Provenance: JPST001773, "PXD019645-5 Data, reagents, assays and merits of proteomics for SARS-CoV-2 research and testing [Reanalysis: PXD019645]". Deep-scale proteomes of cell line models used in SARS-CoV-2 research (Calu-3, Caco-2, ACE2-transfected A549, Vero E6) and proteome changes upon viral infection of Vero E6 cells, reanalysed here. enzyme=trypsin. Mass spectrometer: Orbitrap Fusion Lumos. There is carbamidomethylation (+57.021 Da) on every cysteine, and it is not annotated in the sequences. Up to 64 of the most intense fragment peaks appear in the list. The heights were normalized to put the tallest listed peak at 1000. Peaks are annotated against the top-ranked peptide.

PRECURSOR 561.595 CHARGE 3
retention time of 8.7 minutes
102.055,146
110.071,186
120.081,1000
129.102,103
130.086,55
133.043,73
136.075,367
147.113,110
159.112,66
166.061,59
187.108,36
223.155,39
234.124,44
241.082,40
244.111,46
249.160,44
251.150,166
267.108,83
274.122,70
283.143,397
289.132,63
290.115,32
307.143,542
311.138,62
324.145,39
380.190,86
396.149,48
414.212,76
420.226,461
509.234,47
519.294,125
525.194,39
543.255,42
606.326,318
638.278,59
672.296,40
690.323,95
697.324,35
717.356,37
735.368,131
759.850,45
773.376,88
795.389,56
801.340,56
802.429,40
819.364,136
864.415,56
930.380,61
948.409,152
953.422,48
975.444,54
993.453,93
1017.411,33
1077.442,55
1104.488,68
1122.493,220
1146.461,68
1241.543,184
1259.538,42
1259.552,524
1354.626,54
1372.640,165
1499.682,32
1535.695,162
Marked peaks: [(102.055, "imm. E"), (110.071, "imm. H"), (120.081, "imm. F"), (129.102, "y1-18"), (130.086, "y1-17"), (133.043, "imm. C(cam)"), (136.075, "imm. Y"), (147.113, "y1"), (159.112, "SV-28 internal"), (187.108, "SV internal"), (223.155, "IH-28 internal"), (251.150, "IH internal"), (267.108, "HE internal"), (274.122, "LC internal"), (283.143, "a2"), (289.132, "y2-18"), (290.115, "y2-17"), (307.143, "y2"), (311.138, "b2"), (380.190, "IHE internal"), (396.149, "HEE internal"), (414.212, "YIH internal"), (420.226, "y3"), (509.234, "IHEE internal"), (519.294, "y4"), (525.194, "HEEE internal"), (543.255, "YIHE internal"), (606.326, "y5"), (690.323, "b5"), (717.356, "y6-18"), (735.368, "y6"), (819.364, "b6"), (864.415, "y7"), (948.409, "b7"), (975.444, "y8-18"), (993.453, "y8"), (1077.442, "b8"), (1104.488, "y9-18"), (1122.493, "y9"), (1146.461, "b9-18"), (1241.543, "y10-18"), (1259.552, "y10"), (1354.626, "y11-18"), (1372.640, "y11"), (1535.695, "y12")]
Candidate: FYIHEEEESVLCK (confident)
Modified residues: only the fixed ones
Formula: C75H111N17O25S
Monoisotopic mass: 1681.7658 Da
Backbone bonds with an ion: 12 of 12
Stretches of unproven order: none